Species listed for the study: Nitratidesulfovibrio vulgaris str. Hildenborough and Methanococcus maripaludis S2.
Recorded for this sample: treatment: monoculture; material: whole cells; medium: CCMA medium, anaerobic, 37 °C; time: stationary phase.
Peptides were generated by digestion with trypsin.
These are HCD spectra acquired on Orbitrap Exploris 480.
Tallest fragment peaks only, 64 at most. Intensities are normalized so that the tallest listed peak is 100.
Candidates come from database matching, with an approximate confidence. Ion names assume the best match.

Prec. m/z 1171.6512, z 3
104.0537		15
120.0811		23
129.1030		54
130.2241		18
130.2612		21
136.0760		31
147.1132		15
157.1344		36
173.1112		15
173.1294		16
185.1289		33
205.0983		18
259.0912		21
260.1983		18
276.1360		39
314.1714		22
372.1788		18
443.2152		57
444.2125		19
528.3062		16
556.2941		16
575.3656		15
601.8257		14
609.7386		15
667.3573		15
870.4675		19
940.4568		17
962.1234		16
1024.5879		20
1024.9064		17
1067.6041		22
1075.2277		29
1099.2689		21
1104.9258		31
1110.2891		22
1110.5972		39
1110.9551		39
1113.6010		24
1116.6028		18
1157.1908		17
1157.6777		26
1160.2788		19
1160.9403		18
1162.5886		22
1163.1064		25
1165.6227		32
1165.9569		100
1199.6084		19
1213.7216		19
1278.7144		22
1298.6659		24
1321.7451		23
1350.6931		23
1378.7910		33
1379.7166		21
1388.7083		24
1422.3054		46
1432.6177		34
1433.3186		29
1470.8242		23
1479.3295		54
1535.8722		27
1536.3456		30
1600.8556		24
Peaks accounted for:
* 147.1132 = y1 +K
* 260.1983 = y2 +I
* 1157.1908 = y21++
* 1213.7216 = y22++ +I
* 1321.7451 = y24++ +SE
* 1378.7910 = y25++ +N
* 1422.3054 = y26++ +S
* 1479.3295 = y27++ +N
* 1535.8722 = y28++ +L
* 185.1289 = b2 +AI
* 314.1714 = b3 +E
* 443.2152 = b4 +E
* 556.2941 = b5 +L
* 129.1030 = y1-H2O
* 1470.8242 = y27-NH3++
* 157.1344 = a2
* 528.3062 = a5
* 1165.6227 = parent-H2O+++
* 1165.9569 = parent-NH3+++
* 372.1788 = IEE internal
* 444.2125 = ELNS internal
Possible identities:
1. AIEELNSNSEIGLIITTERIGEKIRDAISSIK (prob. 90%)
Molecular formula: C151H262N42O53
Calculated mass: 3511.9097 Da
Precursor error: +6.3 ppm
Matched intensity: 41%
Backbone bonds with an ion: 11 of 31
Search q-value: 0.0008
Source protein: A-type ATP synthase subunit F (atpF, Q6LYE8)
Protein positions: 35-66
Observed mass: 3511.932 Da